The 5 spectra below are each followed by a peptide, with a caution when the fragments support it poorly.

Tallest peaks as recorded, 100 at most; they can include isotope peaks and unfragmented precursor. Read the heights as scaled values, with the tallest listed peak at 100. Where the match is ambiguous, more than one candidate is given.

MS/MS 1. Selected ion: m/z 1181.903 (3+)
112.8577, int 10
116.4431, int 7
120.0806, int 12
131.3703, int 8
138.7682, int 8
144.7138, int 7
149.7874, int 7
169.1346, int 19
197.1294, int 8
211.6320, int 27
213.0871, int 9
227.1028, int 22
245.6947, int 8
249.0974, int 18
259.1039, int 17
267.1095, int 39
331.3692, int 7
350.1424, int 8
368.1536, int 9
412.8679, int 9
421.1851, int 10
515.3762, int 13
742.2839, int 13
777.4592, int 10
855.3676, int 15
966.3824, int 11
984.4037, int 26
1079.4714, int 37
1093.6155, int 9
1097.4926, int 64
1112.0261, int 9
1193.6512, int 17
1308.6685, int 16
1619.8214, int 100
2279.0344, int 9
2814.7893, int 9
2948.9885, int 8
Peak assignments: y4 at 515.3762, y6 +FD at 777.4592, y10 at 1193.6512, y11 +D at 1308.6685, y14 +PDV at 1619.8214, b2 +EH at 267.1095, b3 +T at 368.1536, b6 +AC[+71.0371]E at 742.2839, b7 +I at 855.3676, b8 +E at 984.4037, b9 +L at 1097.4926, b2-18 at 249.0974, b3-18 at 350.1424, b4-18 at 421.1851, b8-18 at 966.3824, b9-18 at 1079.4714, internal PV-28 at 169.1346, internal PV at 197.1294, internal PD at 213.0871, internal PE at 227.1028, internal SNG at 259.1039, immonium F at 120.0806
Peptide candidates: {"EHTAC[+71.0371]EIELPEPVSNGFPDVDTSIDFDVLRK": "90%"}
From protein: 2-oxoglutarate dehydrogenase E1 component (odhA, P23129)
Position in protein: 530-560
Observed mass: 3542.687 Da

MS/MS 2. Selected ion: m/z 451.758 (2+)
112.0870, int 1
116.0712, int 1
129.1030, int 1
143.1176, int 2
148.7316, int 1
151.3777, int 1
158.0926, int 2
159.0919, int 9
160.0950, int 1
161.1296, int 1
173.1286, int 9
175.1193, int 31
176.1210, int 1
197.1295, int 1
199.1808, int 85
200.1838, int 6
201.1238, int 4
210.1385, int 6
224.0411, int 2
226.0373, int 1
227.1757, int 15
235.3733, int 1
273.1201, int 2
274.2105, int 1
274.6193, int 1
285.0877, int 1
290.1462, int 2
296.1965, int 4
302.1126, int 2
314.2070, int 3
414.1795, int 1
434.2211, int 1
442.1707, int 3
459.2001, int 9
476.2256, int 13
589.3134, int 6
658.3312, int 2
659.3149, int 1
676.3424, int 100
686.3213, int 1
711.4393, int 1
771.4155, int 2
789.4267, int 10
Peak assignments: y1 +R at 175.1193, y2 +D at 290.1462, y3 +W at 476.2256, y4 +I at 589.3134, y5 +S at 676.3424, y6 +I at 789.4267, b2 +LI at 227.1757, b3 +S at 314.2070, y1-17 at 158.0926, y2-17 at 273.1201, y3-17 at 459.2001, y5-18 at 658.3312, y5-17 at 659.3149, y6-18 at 771.4155, b3-18 at 296.1965, a2 at 199.1808, internal IS-28 at 173.1286, internal IS at 201.1238, internal WD at 302.1126, immonium R-17 at 112.0870, immonium W at 159.0919, immonium W M+1 at 160.0950, y1 M+1 at 176.1210, a2 M+1 at 200.1838
Peptide candidates: {"LISIWDR": "99%"}
Monoisotopic mass: 901.5022 Da
From protein: Galactose-1-phosphate uridylyltransferase (galT, P39575)
Position in protein: 19-25
Observed mass: 901.501 Da
Order not fixed by the main ion series: none

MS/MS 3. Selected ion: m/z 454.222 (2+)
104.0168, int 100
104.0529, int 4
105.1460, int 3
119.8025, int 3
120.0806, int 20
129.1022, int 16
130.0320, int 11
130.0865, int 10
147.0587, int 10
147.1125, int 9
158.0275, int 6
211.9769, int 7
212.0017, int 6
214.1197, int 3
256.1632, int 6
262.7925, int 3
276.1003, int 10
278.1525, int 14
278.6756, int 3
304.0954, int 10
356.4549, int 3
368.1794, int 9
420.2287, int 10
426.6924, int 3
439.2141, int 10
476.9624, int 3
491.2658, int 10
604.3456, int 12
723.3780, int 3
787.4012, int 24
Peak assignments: y1 +K at 147.1125, y2 +M at 278.1525, y4 +AA at 420.2287, y5 +A at 491.2658, y6 +L at 604.3456, b2 +C[+71.0371]E at 304.0954, y1-18 at 129.1022, y1-17 at 130.0865, a1 at 147.0587, a2 at 276.1003, internal AAA at 214.1197, internal LAA at 256.1632, immonium M at 104.0529
Peptide candidates: {"C[+71.0371]ELAAAMK": "90%"}
From protein: Lysozyme C (LYZ, P00698)
Position in protein: 24-31
Observed mass: 906.429 Da

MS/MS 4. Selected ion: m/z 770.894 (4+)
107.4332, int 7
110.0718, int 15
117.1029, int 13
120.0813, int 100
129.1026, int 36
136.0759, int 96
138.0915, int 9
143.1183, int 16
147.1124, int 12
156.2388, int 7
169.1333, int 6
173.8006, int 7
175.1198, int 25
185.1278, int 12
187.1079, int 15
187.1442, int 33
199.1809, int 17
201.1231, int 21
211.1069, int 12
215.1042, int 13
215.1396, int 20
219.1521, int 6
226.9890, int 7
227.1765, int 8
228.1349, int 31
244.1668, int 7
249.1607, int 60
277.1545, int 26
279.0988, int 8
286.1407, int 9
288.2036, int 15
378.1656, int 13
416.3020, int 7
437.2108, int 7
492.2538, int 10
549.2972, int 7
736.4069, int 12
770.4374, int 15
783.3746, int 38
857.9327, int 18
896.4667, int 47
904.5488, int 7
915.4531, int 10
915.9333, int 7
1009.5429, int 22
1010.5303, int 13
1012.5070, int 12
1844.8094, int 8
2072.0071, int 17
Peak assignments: y1 +K at 147.1124, y3 +RL at 416.3020, y14^2+ at 857.9327, y15^2+ +D at 915.4531, y17 +LE at 2072.0071, b5 at 492.2538, b8 +FSG at 783.3746, b9 +I at 896.4667, b10 +L at 1009.5429, y1-18 at 129.1026, internal DIG at 286.1407, immonium H at 110.0718, immonium F at 120.0813
Peptide candidates: {"HISPGFSGILLEDIGSPHC[+71.0371]FEIEDRLK": "90%"}
From protein: NAD-dependent malic enzyme 1 (mleA, P54572)
Position in protein: 198-224
Observed mass: 3079.547 Da

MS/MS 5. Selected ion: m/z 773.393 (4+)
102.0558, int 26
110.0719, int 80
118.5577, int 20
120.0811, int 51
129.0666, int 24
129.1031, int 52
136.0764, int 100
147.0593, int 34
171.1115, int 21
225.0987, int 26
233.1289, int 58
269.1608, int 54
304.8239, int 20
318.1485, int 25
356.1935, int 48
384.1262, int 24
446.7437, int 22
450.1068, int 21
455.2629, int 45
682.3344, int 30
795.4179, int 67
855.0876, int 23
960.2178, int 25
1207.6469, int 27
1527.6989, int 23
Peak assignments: y2 +HL at 269.1608, y3 +S at 356.1935, y4 +V at 455.2629, b6 at 682.3344, b7 +L at 795.4179, b8^2+ +P at 446.7437, internal GL at 171.1115, internal SH at 225.0987, immonium E at 102.0558, immonium H at 110.0719, immonium F at 120.0811, immonium Y at 136.0764
Peptide candidates: {"KGDHMLLPYGLGEFKLEGYAEC[+71.0371]IVSHL": "60%"}
Observed mass: 3089.543 Da

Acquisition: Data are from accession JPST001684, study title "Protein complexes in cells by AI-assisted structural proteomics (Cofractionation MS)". Source organism: Bacillus subtilis subsp. subtilis str. 168. Enzyme used for proteolysis: trypsin. The mass spectrometer used for acquisition was Q Exactive.